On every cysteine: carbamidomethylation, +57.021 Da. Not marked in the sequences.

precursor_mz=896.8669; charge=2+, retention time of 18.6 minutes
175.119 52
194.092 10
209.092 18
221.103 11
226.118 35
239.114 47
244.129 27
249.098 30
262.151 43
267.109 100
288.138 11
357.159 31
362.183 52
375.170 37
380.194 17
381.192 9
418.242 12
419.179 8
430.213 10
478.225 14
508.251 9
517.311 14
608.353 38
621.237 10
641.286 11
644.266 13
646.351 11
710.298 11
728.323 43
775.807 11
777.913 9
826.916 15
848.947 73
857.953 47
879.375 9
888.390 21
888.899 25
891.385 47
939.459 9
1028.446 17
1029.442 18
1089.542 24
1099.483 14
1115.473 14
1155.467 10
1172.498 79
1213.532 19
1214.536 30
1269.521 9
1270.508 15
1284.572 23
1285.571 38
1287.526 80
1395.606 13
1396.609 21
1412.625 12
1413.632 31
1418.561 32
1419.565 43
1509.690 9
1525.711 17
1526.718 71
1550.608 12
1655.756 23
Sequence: DKMMN[+0.9840]GSHYSYSESR
Probability correct: 99%
Elemental formula: C73H109N21O28S2 | Theoretical neutral mass: 1791.7192 Da | Precursor mass error: +0.0 ppm | Organism: Mus musculus | Precursor neutral mass: 1791.719 Da | Residues whose order the peaks leave open: D1-K2, S12-E13
Annotated peaks:
  175.119 y1
  226.118 b2-H2O
  244.129 b2
  262.151 y2
  357.159 b3-H2O
  375.170 b3
  478.225 y4
  621.237 b5
  641.286 y5
  644.266 y11²⁺
  728.323 y6
  891.385 y7
  1028.446 y8
  1029.442 y8+i
  1115.473 y9
  1155.467 y10-NH3
  1172.498 y10
  1269.521 y11-H2O
  1270.508 y11-NH3
  1287.526 y11
  1418.561 y12
  1419.565 y12+i

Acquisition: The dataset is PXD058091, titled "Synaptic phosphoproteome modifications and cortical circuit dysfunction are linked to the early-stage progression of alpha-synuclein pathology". Sample source (organism): Mus musculus. Recorded for this sample: strain: C57; material: sensorimotor cortex homogenate; treatment: alpha-synuclein preformed fibrils; time: 3 months post-injection; extract: phosphopeptide enrichment (PolyMAC). Digestion of the proteins employed trypsin. The peptide ions were fragmented by HCD; the mass spectrometer was Orbitrap Fusion Lumos.